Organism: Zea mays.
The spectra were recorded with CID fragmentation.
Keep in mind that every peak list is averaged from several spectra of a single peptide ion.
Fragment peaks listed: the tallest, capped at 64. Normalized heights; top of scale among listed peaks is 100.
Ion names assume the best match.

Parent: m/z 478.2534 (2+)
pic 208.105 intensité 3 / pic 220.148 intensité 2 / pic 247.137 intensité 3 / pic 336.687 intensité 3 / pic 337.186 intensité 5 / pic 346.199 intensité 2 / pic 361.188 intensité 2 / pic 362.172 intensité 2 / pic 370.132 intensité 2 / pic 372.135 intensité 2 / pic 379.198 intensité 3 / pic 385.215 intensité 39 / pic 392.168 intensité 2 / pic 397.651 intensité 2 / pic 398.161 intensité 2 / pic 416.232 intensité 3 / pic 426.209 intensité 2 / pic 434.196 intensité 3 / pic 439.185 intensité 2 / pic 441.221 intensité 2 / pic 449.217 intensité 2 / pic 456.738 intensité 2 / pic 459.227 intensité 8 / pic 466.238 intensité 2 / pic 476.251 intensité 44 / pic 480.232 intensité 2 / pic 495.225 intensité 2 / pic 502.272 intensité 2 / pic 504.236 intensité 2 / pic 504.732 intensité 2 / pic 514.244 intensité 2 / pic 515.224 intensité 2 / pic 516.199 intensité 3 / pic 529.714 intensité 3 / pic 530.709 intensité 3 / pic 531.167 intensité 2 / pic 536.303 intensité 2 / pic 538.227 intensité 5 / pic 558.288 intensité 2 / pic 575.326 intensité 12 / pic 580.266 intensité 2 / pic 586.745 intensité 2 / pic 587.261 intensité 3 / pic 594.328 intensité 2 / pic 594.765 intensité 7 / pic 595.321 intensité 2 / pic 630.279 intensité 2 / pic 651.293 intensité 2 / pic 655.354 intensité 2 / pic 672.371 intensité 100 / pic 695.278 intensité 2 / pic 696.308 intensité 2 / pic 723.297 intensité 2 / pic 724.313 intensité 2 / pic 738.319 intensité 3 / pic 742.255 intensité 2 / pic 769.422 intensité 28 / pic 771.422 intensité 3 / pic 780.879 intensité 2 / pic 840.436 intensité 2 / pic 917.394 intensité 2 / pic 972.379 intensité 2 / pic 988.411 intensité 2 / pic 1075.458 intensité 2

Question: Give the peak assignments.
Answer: 336.687 -> y6 2+; 361.188 -> y3-H2O; 362.172 -> y3-NH3; 379.198 -> y3; 385.215 -> y7 2+; 459.227 -> y4-NH3; 476.251 -> y4; 480.232 -> b5; 558.288 -> y5-NH3; 575.326 -> y5; 595.321 -> int. PPVPGF; 655.354 -> y6-NH3; 672.371 -> y6; 769.422 -> y7; 840.436 -> y8

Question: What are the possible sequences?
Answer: DAPPVPGFR, high, 99%

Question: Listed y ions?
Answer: y3, y4, y5, y6, y7 and y8.